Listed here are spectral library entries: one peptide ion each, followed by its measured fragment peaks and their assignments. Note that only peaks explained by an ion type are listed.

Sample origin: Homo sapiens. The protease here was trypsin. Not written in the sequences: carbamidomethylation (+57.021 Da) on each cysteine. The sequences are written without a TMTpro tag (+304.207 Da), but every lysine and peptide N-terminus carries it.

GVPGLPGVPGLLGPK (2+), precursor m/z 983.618
305.214 [446] [cleaved tag] 362.235 [664] [b1] 433.309 [428] [a2] 451.319 [483] [y1]
461.303 [974] [b2] 521.308 [188] [PGLPGV internal] 548.372 [592] [y2] 605.393 [700] [y3]
615.378 [299] [b4] 700.468 [326] [y4-H2O] 718.478 [338] [y4] 728.461 [420] [b5]
882.537 [113] [b7] 883.540 [120] [b7 M+1] 985.634 [999] [y7] 1238.776 [238] [y10]
1239.778 [241] [y10 M+1]
P(correct): 0.99

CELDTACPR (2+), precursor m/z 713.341
175.118 [121] [y1] 255.144 [376] [y2-NH3] 272.170 [232] [y2] 305.213 [105] [cleaved tag]
415.175 [113] [y3-NH3] 465.244 [73] [b1] 503.238 [83] [y4] 586.275 [61] [y5-H2O]
594.285 [194] [b2] 604.286 [999] [y5] 707.369 [88] [b3] 719.313 [69] [y6]
822.397 [189] [b4] 832.396 [142] [y7] 923.446 [70] [b5] 961.434 [70] [y8]
994.483 [75] [b6]
P(correct): 0.99

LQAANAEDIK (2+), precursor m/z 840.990
305.213 [530] [cleaved tag] 390.303 [414] [a1] 418.297 [999] [b1] 451.319 [787] [y1]
518.361 [146] [a2] 546.356 [647] [b2] 564.403 [574] [y2] 589.399 [119] [a3]
617.393 [485] [b3] 679.430 [213] [y3] 688.430 [231] [b4] 802.473 [415] [b5]
808.472 [136] [y4] 873.509 [269] [b6] 879.508 [190] [y5] 993.550 [187] [y6]
1002.554 [176] [b7] 1064.588 [182] [y7] 1100.552 [95] [b8-NH3] 1117.579 [645] [b8]
1135.625 [166] [y8] 1230.661 [175] [b9] 1231.670 [187] [b9 M+1] 1246.666 [100] [y9-NH3]
P(correct): 0.99

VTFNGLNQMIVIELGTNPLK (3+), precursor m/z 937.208
305.213 [141] [cleaved tag] 404.282 [238] [b1] 451.319 [677] [y1] 505.330 [191] [b2]
564.403 [169] [y2] 652.398 [207] [b3] 661.456 [999] [y3] 766.440 [237] [b4]
775.499 [133] [y4] 823.462 [706] [b5] 933.567 [250] [y6] 1050.589 [323] [b7]
1051.590 [371] [b7 M+1] 1178.647 [253] [b8] 1179.648 [323] [b8 M+1] 1309.685 [134] [b9]
P(correct): 0.99